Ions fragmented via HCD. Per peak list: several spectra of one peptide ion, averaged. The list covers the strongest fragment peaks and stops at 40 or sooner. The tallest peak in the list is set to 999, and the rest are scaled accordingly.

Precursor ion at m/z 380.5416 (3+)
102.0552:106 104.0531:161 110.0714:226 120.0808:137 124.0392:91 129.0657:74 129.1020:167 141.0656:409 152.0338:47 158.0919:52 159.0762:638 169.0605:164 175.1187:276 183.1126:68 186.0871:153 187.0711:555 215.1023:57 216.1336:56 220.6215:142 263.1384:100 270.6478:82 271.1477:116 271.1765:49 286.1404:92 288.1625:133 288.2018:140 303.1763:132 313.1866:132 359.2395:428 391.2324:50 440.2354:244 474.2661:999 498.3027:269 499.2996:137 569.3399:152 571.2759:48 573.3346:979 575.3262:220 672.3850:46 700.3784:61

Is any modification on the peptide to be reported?
No, none.

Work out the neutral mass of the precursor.
From (m/z − 1.00728) × 3 we get 1138.603 Da.

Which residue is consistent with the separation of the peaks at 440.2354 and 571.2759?
Delta = 131.0405; match: methionine (M) (residue mass 131.0405).

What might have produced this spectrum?
RLLDAMHQR, near certain

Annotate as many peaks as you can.
104.05: immonium M
110.07: immonium H
158.09: y1-NH3
175.12: y1
220.62: y3++
286.14: y4++
303.18: y2
440.24: y3
498.30: b4
499.30: b4 isotope
569.34: b5
571.28: y4
672.39: a6
700.38: b6

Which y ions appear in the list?
y1, y2, y3 and y4.

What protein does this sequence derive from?
4-alpha-glucanotransferase (malQ, P15977), residues 36 to 44.

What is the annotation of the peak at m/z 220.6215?
The peak at m/z 220.6215 is y3++: the last 3 residues (HQR), charge 2+.

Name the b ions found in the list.
b4, b5 and b6.